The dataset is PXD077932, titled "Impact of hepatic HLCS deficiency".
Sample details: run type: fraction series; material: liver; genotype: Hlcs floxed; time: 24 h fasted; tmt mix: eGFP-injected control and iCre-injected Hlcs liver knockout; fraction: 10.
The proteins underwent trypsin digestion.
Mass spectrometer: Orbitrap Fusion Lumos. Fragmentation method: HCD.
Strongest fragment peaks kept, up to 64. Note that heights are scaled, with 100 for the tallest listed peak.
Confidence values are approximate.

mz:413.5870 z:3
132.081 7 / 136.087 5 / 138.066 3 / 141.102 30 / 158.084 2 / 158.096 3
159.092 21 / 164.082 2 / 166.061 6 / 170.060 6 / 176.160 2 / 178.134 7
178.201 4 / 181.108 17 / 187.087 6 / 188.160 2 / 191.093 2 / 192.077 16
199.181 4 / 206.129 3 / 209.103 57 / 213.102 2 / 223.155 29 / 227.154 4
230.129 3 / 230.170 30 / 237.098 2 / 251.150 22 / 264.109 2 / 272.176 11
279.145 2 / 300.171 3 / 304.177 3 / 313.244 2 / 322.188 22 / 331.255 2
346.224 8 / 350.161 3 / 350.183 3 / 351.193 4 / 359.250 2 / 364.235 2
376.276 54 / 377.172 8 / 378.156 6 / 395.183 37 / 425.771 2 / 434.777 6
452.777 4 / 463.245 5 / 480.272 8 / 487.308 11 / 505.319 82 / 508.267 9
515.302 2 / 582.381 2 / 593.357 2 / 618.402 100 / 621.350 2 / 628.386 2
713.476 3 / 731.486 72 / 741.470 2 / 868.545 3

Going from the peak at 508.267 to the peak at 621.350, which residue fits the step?
The spacing of 113.083 matches leucine or isoleucine (L/I), whose residue mass is 113.084.

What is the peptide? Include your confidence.
LWAHLIEK[TMT6plex]
Confidence: confident

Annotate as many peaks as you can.
159.092	imm. W
181.108	internal AH-CO
209.103	internal AH
223.155	internal HL-CO
230.170	intact tag
251.150	internal HL
272.176	a2
300.171	b2
322.188	internal AHL
359.250	y1-NH3
364.235	internal HLI
376.276	y1
395.183	internal WAH
425.771	y5-H2O²⁺
434.777	y5²⁺
480.272	a4
487.308	y2-H2O
505.319	y2
508.267	b4
593.357	a5
618.402	y3
621.350	b5
713.476	y4-H2O
731.486	y4
868.545	y5